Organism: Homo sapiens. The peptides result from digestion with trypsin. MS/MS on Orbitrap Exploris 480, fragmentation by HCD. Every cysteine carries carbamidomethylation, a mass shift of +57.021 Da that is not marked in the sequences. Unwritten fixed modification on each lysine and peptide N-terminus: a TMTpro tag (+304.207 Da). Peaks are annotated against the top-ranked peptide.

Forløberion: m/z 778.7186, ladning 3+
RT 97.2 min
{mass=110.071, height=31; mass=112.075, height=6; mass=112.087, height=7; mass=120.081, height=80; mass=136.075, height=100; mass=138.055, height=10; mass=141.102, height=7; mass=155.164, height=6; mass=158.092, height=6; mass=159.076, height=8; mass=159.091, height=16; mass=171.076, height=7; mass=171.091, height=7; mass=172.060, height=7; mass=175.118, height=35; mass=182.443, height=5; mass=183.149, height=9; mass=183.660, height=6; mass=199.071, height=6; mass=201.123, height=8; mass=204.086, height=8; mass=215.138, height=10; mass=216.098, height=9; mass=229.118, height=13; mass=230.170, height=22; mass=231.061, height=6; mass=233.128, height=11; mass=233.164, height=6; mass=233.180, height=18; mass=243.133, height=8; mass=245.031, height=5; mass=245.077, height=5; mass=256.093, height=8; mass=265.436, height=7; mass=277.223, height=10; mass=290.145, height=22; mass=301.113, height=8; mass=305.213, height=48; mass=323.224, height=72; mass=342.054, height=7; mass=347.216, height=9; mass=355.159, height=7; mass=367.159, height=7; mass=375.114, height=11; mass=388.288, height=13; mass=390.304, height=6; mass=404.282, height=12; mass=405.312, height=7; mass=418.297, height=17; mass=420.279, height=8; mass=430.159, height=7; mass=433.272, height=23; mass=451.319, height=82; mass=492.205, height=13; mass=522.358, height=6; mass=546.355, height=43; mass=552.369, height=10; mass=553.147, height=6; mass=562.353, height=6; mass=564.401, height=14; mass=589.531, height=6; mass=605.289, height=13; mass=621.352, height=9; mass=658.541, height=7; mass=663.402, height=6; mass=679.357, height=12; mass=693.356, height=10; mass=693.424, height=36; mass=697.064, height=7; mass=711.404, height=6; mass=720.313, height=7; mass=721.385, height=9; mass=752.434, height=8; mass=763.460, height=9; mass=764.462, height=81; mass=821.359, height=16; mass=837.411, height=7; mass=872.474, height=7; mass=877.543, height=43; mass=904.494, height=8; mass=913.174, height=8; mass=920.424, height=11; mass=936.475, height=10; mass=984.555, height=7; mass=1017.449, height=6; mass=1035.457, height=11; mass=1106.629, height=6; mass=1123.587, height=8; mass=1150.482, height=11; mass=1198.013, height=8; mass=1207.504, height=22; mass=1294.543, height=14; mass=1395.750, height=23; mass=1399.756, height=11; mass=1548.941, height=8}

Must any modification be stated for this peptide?
Yes, it has deamidation on N9.

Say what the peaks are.
175.118 -> y1 +R | 290.145 -> y2 +D | 492.205 -> y4 +SD | 605.289 -> y5 +I | 720.313 -> y6 +D | 821.359 -> y7 +T | 920.424 -> y8 +V | 1035.457 -> y9 +D | 1150.482 -> y10 +N(deam) | 1207.504 -> y11 +G | 1294.543 -> y12 +S | 433.272 -> b1 +Q | 546.355 -> b2 +L | 693.424 -> b3 +F | 764.462 -> b4 +A | 877.543 -> b5 +L | 158.092 -> y1-17 | 1017.449 -> y9-18 | 201.123 -> int VT | 229.118 -> int DI | 231.061 -> int N(deam)D | 375.114 -> int SGN(deam)D | 112.087 -> imm R-17 | 120.081 -> imm F | 136.075 -> imm Y | 305.213 -> tag ion

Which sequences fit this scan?
QLFALYSGN(deam)DVTDISDDR, probability 99%

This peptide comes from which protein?
Haptoglobin-related protein (HPR, P00739), residues 16 to 33.

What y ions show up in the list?
y1, y2, y4, y5, y6, y7, y8, y9, y10, y11 and y12.